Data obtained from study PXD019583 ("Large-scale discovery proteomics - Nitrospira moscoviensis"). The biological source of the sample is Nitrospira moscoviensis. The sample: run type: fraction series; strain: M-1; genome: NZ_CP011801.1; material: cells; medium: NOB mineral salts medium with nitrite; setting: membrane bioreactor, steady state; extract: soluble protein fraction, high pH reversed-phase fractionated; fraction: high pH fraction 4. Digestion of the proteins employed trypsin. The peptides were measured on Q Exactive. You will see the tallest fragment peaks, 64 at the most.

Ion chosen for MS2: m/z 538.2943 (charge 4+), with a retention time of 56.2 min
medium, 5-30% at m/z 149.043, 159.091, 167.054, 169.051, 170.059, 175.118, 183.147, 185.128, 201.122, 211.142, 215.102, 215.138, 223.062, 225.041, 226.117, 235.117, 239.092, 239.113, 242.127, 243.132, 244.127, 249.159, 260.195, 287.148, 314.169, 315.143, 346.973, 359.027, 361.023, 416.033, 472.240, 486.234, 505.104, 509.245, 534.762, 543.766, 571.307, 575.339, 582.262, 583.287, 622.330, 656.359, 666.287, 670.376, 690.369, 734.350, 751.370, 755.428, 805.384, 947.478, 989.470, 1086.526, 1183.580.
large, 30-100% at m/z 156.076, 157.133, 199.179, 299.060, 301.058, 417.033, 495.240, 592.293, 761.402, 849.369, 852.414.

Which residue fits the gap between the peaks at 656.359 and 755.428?
It works out to 99.069, which fits valine (V) (residue mass 99.068).

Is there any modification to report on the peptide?
No, there is none to report.

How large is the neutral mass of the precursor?
2149.148 Da, calculated as (m/z − 1.00728) × 4.

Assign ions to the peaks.
y1 175.118
y4 509.245
y5 622.330
y6 751.370
y7 852.414
y8 989.470
y8++ 495.240
y9 1086.526
y9++ 543.766
y10 1183.580
y10++ 592.293
b2 185.128
b6 656.359
b7 755.428
y6-NH3 734.350
y8-H2O++ 486.234
y9-H2O++ 534.762
y10-H2O++ 583.287
a2 157.133
internal-DVV 314.169
internal-IDKD 472.240

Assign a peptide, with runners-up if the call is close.
* AIIDKDVVIPPHTEIGYNR: 0.99

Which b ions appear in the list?
b2, b6 and b7.

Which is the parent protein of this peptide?
Glucose-1-phosphate adenylyltransferase (glgC1, A0A0K2GD78), residues 363 to 381.

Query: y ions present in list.
y1, y4, y5, y6, y7, y8, y9 and y10.

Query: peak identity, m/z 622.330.
What appears at m/z 622.330 is y5, namely the last 5 residues (IGYNR), charge 1+.